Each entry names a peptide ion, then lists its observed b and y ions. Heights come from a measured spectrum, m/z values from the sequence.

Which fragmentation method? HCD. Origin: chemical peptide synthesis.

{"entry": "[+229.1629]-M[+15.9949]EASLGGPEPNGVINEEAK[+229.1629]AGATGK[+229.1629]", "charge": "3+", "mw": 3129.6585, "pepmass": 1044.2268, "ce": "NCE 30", "ions": [[902.022,999,"y(14)^2"],[1007.570,490,"y(16)^2"],[1117.540,410,"b(9)"],[1177.639,300,"y(20)^2"],[662.403,260,"y(5)"],[733.441,260,"y(6)"],[777.401,240,"b(5)"],[581.371,230,"y(8)^2"],[767.435,190,"y(11)^2"],[891.444,180,"b(7)"],[1120.618,180,"y(18)^2"],[823.978,170,"y(12)^2"],[645.893,150,"y(9)^2"],[1149.129,150,"y(19)^2"],[834.423,140,"b(6)"],[664.317,130,"b(4)"],[577.285,120,"b(3)"],[433.297,110,"y(2)"],[534.345,110,"y(3)"],[506.248,100,"b(2)"],[545.853,90,"y(7)^2"],[1161.736,90,"y(8)"],[1277.698,90,"y(22)^2"],[1533.864,90,"y(11)"],[377.206,80,"b(1)"],[710.414,80,"y(10)^2"],[1090.698,80,"y(7)"],[1199.620,80,"b(19)^2"],[1313.216,80,"y(23)^2"],[1290.778,70,"y(9)"],[376.276,60,"y(1)"],[1234.182,60,"y(21)^2"],[605.382,50,"y(4)"],[1646.948,50,"y(12)"],[873.512,40,"y(13)^2"],[1377.737,40,"y(24)^2"],[1263.649,30,"b(21)^2"],[1328.635,30,"b(11)"],[959.044,20,"y(15)^2"],[988.497,20,"b(8)"],[1072.092,20,"y(17)^2"],[1299.168,20,"b(22)^2"],[1349.692,20,"b(23)^2"],[1484.725,20,"b(13)"],[1597.809,20,"b(14)"],[1803.038,20,"y(14)"]]}

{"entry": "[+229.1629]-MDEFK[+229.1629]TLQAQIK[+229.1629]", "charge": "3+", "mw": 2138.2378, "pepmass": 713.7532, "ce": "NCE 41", "ions": [[376.276,999,"y(1)"],[476.238,629,"b(2)"],[726.402,440,"b(8)^2"],[489.360,430,"y(2)"],[688.456,420,"y(4)"],[605.280,310,"b(3)"],[605.831,310,"b(6)^2"],[555.307,250,"b(5)^2"],[617.418,250,"y(3)"],[825.950,250,"b(10)^2"],[662.373,240,"b(7)^2"],[761.921,210,"b(9)^2"],[816.514,210,"y(5)"],[361.211,190,"b(1)"],[752.349,170,"b(4)"],[1030.646,140,"y(7)"],[929.598,130,"y(6)"],[832.511,90,"y(10)^2"],[767.990,70,"y(9)^2"],[890.024,70,"y(11)^2"],[1109.607,60,"b(5)"],[694.456,50,"y(8)^2"],[1210.654,50,"b(6)"],[1451.797,50,"b(8)"],[882.492,30,"b(11)^2"],[1323.738,20,"b(7)"],[1522.834,20,"b(9)"]]}

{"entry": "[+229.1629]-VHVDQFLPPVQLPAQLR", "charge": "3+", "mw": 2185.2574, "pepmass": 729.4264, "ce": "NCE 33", "ions": [[559.838,999,"y(10)^2"],[404.729,839,"b(5)^2"],[478.264,490,"b(6)^2"],[1118.668,270,"y(10)"],[584.352,150,"y(5)"],[1068.604,130,"b(7)"],[955.520,120,"b(6)"],[1021.615,110,"y(9)"],[680.393,100,"b(4)"],[340.700,90,"b(4)^2"],[466.298,80,"b(2)"],[808.451,80,"b(5)"],[511.311,70,"y(9)^2"],[534.806,60,"b(7)^2"],[825.494,60,"y(7)"],[565.366,50,"b(3)"],[697.436,50,"y(6)"],[681.393,30,"b(10)^2"],[924.562,30,"y(8)"],[175.119,20,"y(1)"],[329.239,20,"b(1)"],[283.187,10,"b(3)^2"],[292.679,10,"y(5)^2"],[583.332,10,"b(8)^2"]]}

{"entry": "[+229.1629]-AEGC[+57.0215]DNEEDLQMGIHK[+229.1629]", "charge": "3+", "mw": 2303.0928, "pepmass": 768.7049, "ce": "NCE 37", "ions": [[513.335,999,"y(2)"],[376.276,959,"y(1)"],[1249.484,749,"b(9)"],[683.440,559,"y(4)"],[257.171,539,"y(2)^2"],[762.329,509,"b(5)"],[814.481,430,"y(5)"],[876.372,370,"b(6)"],[647.302,300,"b(4)"],[1005.414,260,"b(7)"],[430.250,250,"b(2)"],[487.271,160,"b(3)"],[626.419,160,"y(3)"],[301.207,150,"b(1)"],[407.744,140,"y(5)^2"],[342.224,130,"y(4)^2"],[1362.568,130,"b(10)"],[1134.457,120,"b(8)"],[942.539,100,"y(6)"],[1490.627,60,"b(11)"],[313.713,50,"y(3)^2"],[528.315,50,"y(7)^2"],[1170.650,50,"y(8)"],[1678.689,20,"b(13)"]]}

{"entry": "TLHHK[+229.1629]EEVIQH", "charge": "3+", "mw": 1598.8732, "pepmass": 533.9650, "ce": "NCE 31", "ions": [[156.077,999,"y(1)"],[722.909,533,"b(10)^2"],[624.849,480,"y(8)^2"],[602.338,373,"b(8)^2"],[658.880,360,"b(9)^2"],[352.198,333,"b(3)"],[552.804,333,"b(7)^2"],[693.378,293,"y(9)^2"],[556.319,280,"y(7)^2"],[488.282,146,"b(6)^2"],[423.761,107,"b(5)^2"],[489.257,80,"b(4)"]]}